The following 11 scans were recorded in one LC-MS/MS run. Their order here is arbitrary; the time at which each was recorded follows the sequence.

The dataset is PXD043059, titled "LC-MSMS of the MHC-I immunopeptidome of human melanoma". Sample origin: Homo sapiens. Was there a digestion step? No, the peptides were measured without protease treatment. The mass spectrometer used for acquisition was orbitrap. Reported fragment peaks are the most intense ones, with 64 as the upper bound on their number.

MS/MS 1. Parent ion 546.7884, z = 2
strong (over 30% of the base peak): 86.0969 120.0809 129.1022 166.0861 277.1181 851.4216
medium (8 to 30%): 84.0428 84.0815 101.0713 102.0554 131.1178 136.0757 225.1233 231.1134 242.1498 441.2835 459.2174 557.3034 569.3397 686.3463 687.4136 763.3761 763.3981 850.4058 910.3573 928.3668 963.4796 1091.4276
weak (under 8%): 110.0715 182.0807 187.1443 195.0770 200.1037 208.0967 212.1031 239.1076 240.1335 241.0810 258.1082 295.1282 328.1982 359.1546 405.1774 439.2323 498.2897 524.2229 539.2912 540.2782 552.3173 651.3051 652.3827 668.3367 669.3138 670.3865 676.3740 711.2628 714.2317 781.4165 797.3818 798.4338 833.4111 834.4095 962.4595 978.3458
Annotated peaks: {"84.04": "imm E-H2O", "84.08": "imm K-NH3", "86.10": "imm L/I", "101.07": "imm Q", "102.06": "imm E", "120.08": "imm F", "166.09": "y1", "200.10": "internal AQ", "225.12": "b2-NH3", "242.15": "b2", "258.11": "internal QE", "277.12": "y2-H2O", "295.13": "y2", "328.20": "internal QKA", "359.15": "internal TQE", "405.18": "y3-H2O", "441.28": "b4", "552.32": "b5-NH3", "569.34": "b5", "652.38": "b6-H2O", "670.39": "b6", "781.42": "b7-NH3", "833.41": "y7-H2O", "851.42": "y7", "962.46": "y8-NH3"}
Matches: {"LQKAQTQEF": "confident"}
RT: 40.5 min

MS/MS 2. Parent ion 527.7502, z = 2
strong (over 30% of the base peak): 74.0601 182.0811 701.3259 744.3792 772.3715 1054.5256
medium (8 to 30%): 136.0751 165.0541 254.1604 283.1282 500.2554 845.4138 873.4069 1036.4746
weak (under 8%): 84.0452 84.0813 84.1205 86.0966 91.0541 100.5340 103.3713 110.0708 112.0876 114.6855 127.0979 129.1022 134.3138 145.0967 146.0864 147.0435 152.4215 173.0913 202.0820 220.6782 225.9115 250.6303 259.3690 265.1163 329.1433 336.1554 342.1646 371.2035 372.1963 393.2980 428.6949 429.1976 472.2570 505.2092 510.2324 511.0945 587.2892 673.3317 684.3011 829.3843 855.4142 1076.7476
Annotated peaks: {"74.06": "imm T", "84.05": "imm Q-NH3", "112.09": "imm R-NH3", "136.08": "imm Y", "145.10": "internal AT-CO", "173.09": "internal AT", "182.08": "y1", "202.08": "internal SN", "250.63": "b4^2", "265.12": "y2-H2O", "283.13": "y2", "336.16": "y3-H2O", "342.16": "b6-H2O^2", "372.20": "b3", "428.69": "b8-NH3^2", "472.26": "a4", "500.26": "b4", "587.29": "b5", "673.33": "a6", "684.30": "b6-NH3", "701.33": "b6", "772.37": "b7", "845.41": "a8", "855.41": "b8-H2O", "873.41": "b8"}
Matches: {"RSQQSNATY": "confident"}
RT: 20.0 min

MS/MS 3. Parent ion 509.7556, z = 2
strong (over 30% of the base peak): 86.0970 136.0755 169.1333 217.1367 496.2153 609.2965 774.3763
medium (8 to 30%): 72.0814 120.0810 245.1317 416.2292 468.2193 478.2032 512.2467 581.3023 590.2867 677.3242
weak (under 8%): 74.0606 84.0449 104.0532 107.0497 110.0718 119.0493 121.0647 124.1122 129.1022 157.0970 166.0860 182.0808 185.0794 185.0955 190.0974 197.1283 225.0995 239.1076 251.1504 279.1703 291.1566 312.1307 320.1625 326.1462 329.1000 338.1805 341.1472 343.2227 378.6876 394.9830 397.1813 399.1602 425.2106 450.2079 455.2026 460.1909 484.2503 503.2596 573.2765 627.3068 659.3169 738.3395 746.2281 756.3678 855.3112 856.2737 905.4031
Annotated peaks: {"86.10": "imm L/I", "104.05": "imm M", "110.07": "imm H", "120.08": "imm F", "166.09": "y1", "217.14": "a2", "225.10": "internal SH", "245.13": "b2", "251.15": "internal HL", "279.17": "y2", "312.13": "internal SSH", "338.18": "internal SHL", "378.69": "y7-H2O^2", "399.16": "internal SSSH", "416.23": "y3", "425.21": "internal SSHL", "496.22": "internal PSSSH", "503.26": "y4", "590.29": "y5", "609.30": "internal PSSSHL", "659.32": "y6-H2O", "677.32": "y6", "756.37": "y7-H2O", "774.38": "y7"}
Matches: {"IMPSSSHLF": "confident"}
RT: 71.8 min

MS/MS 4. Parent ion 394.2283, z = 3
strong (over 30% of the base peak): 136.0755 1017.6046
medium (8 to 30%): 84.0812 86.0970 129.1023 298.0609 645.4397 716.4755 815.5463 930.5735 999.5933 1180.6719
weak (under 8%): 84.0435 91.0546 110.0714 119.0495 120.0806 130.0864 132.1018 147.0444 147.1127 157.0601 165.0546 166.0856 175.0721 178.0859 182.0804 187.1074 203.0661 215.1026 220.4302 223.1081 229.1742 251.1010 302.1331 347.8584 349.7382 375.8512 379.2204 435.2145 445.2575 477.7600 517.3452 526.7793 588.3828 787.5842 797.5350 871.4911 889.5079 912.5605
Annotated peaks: {"84.08": "imm K-NH3", "86.10": "imm L/I", "129.10": "y1-H2O", "130.09": "y1-NH3", "136.08": "imm Y", "147.11": "y1", "175.07": "internal SD-CO", "187.11": "internal DV-CO", "203.07": "internal SD", "215.10": "internal DV", "223.11": "a2", "251.10": "b2", "302.13": "internal SDV", "349.74": "y6-H2O^2", "517.35": "y4", "645.44": "y5", "716.48": "y6", "797.54": "y7-H2O", "815.55": "y7", "912.56": "y8-H2O", "930.57": "y8", "999.59": "y9-H2O", "1017.60": "y9", "1180.67": "precursor"}
Matches: {"YSDVAKRLTK": "confident"}
RT: 32.5 min

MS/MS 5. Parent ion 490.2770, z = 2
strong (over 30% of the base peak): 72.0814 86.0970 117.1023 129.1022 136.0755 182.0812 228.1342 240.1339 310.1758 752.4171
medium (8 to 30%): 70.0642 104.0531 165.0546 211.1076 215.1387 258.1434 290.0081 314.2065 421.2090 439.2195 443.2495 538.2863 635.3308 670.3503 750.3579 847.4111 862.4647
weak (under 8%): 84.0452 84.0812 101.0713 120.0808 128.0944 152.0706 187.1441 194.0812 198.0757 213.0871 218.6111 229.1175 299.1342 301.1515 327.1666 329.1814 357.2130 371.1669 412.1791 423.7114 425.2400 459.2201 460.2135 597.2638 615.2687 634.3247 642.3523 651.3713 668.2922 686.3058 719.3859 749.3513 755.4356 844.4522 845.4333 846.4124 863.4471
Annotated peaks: {"72.08": "imm V", "84.05": "imm E-H2O", "84.08": "imm K-NH3", "86.10": "imm L/I", "101.07": "imm Q", "136.08": "imm Y", "182.08": "y1", "187.14": "internal TL-CO", "211.11": "b2-NH3", "215.14": "internal TL", "228.13": "b2", "229.12": "internal VE", "240.13": "internal EK-H2O", "258.14": "internal EK", "310.18": "y2", "314.21": "internal TLV", "329.18": "b3", "357.21": "internal VEK", "421.21": "y3-H2O", "425.24": "b4-NH3", "439.22": "y3", "443.25": "internal TLVE", "538.29": "y4", "651.37": "y5", "752.42": "y6", "862.46": "y7-H2O", "863.45": "y7-NH3"}
Matches: {"VQTLVEKY": "confident"}
RT: 53.5 min

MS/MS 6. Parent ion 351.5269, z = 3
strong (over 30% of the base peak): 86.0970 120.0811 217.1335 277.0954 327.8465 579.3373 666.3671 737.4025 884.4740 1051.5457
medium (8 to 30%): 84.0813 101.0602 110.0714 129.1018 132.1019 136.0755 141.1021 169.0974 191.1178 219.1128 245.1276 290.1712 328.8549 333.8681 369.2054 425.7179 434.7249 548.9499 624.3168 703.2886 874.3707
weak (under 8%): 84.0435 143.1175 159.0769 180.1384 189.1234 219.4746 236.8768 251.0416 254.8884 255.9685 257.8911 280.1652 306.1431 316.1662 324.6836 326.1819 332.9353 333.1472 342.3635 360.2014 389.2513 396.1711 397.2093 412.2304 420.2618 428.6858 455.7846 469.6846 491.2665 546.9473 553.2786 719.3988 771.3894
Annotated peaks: {"86.10": "imm L/I", "110.07": "imm H", "120.08": "imm F", "132.10": "y1", "141.10": "a2", "159.08": "internal AS", "169.10": "b2", "189.12": "y2", "191.12": "internal FA-CO", "217.13": "internal PF-CO", "219.11": "internal FA", "245.13": "internal PF", "290.17": "y5^2", "306.14": "internal FAS", "316.17": "b3", "324.68": "y6-H2O^2", "326.18": "y3", "327.85": "y9^3", "360.20": "y7-H2O^2", "369.21": "y7^2", "412.23": "internal ASPR", "491.27": "y9^2", "553.28": "b6-H2O", "579.34": "y5", "666.37": "y6", "719.40": "y7-H2O", "737.40": "y7", "884.47": "y8"}
Matches: {"APFASPRHGL": "confident"}
RT: 47.0 min

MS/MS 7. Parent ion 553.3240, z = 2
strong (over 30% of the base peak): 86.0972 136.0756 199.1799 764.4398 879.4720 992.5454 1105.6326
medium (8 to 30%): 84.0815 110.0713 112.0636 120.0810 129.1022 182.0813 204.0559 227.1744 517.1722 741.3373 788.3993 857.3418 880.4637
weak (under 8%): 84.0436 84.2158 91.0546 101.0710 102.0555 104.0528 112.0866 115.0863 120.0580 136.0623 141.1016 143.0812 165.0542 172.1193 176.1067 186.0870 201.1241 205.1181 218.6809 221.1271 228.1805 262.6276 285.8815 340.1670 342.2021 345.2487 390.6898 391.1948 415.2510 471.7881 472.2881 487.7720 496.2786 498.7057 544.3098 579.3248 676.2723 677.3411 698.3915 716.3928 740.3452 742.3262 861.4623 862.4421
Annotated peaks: {"84.04": "imm Q-NH3", "84.08": "imm K-NH3", "86.10": "imm L/I", "101.07": "imm Q", "112.09": "imm R-NH3", "136.08": "imm Y", "182.08": "y1", "199.18": "a2", "227.17": "b2", "228.18": "b2 iso1", "342.20": "b3", "487.77": "y8-H2O^2", "579.32": "y4", "764.44": "y6", "861.46": "y7-H2O", "862.44": "y7-NH3", "879.47": "y7", "992.55": "y8", "1105.63": "precursor"}
Matches: {"ILDGKRIQY": "confident"}
RT: 51.2 min

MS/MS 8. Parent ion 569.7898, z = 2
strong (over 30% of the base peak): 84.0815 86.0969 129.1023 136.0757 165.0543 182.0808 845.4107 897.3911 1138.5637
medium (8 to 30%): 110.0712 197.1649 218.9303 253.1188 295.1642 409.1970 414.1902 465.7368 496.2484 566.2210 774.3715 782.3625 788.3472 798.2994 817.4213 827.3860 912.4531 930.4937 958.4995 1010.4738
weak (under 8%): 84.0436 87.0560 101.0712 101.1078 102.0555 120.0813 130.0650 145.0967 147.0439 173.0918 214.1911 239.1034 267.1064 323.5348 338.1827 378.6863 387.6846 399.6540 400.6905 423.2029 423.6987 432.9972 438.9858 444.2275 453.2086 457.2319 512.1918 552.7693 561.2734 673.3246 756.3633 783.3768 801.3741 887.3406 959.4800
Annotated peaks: {"84.04": "imm E-H2O", "84.08": "imm K-NH3", "86.10": "imm L/I", "101.11": "a1", "102.06": "imm E", "136.08": "imm Y", "182.08": "y1", "214.19": "a2", "338.18": "y2", "453.21": "y3", "561.27": "precursor-NH3^2", "782.36": "y6", "783.38": "b7-H2O", "897.39": "y7", "1010.47": "y8", "1138.56": "precursor"}
Matches: {"KIDSIEDRY": "confident"}
RT: 44.6 min

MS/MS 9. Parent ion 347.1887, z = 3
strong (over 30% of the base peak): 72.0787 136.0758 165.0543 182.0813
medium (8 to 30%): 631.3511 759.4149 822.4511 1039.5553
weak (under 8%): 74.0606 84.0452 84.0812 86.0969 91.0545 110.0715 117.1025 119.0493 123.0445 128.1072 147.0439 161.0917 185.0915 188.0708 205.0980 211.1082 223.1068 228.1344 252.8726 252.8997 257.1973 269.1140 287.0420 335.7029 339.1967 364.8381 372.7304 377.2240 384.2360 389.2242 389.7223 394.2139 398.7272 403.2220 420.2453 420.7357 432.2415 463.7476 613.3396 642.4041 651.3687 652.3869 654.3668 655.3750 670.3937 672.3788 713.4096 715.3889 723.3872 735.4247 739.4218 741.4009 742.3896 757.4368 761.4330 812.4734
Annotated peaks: {"74.06": "imm T", "84.05": "imm Q-NH3", "84.08": "imm K-NH3", "136.08": "imm Y", "182.08": "y1", "211.11": "b2-NH3", "228.13": "b2", "269.11": "y2", "335.70": "b6^2", "377.22": "b7-H2O^2", "384.24": "b3", "420.74": "b8-H2O^2", "642.40": "a6", "652.39": "b6-H2O", "670.39": "b6", "1039.56": "precursor"}
Matches: {"VQRKGTTSY": "confident"}
RT: 17.3 min

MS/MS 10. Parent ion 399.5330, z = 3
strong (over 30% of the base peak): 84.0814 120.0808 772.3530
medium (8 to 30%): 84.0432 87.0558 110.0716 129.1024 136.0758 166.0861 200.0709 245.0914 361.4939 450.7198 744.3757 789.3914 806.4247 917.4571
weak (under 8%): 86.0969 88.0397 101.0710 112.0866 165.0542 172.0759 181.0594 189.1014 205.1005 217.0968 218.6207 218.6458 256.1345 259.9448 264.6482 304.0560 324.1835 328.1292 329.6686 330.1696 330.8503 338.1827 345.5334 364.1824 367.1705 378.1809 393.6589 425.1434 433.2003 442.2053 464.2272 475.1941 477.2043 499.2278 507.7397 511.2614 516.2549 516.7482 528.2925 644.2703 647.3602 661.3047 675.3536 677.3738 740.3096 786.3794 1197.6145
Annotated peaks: {"84.04": "imm Q-NH3", "84.08": "imm K-NH3", "87.06": "imm N", "88.04": "imm D", "101.07": "imm Q", "112.09": "imm R-NH3", "120.08": "b2-H2O^2", "166.09": "y1", "256.13": "b4-NH3^2", "264.65": "b4^2", "329.67": "b5-NH3^2", "338.18": "b5^2", "450.72": "b7-NH3^2", "507.74": "b8-NH3^2", "511.26": "b4-NH3", "516.25": "b8^2", "528.29": "b4", "647.36": "a5", "675.35": "b5", "789.39": "b6", "917.46": "b7"}
Matches: {"KQRDFNQNF": "confident"}
RT: 40.0 min

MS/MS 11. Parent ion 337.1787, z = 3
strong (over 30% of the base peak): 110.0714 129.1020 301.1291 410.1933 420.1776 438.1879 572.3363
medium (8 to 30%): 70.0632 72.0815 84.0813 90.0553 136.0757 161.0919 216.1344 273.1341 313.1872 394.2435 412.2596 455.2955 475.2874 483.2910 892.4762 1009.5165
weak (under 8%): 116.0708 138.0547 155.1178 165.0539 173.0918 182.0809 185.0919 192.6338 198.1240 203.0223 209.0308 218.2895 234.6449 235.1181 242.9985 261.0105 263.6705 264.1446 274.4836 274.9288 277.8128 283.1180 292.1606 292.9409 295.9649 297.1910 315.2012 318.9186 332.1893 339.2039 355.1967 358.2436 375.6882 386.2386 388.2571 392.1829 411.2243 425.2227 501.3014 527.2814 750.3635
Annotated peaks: {"70.06": "imm P", "72.08": "imm V", "84.08": "imm K-NH3", "90.06": "y1", "110.07": "imm H", "136.08": "imm Y", "161.09": "y2", "185.09": "internal PS", "198.12": "internal SK-H2O", "216.13": "internal SK", "235.12": "internal HP", "273.13": "a2", "283.12": "b2-H2O", "297.19": "internal SKV-H2O", "301.13": "b2", "313.19": "internal PSK", "315.20": "internal SKV", "355.20": "y7^2", "375.69": "b6^2", "386.24": "internal SKVA", "388.26": "y4", "410.19": "a3", "420.18": "b3-H2O", "425.22": "b7^2", "438.19": "b3", "475.29": "y5", "483.29": "internal PSKVA", "572.34": "y6", "750.36": "b6", "1009.52": "precursor"}
Matches: {"HYHPSKVAA": "confident"}
RT: 20.1 min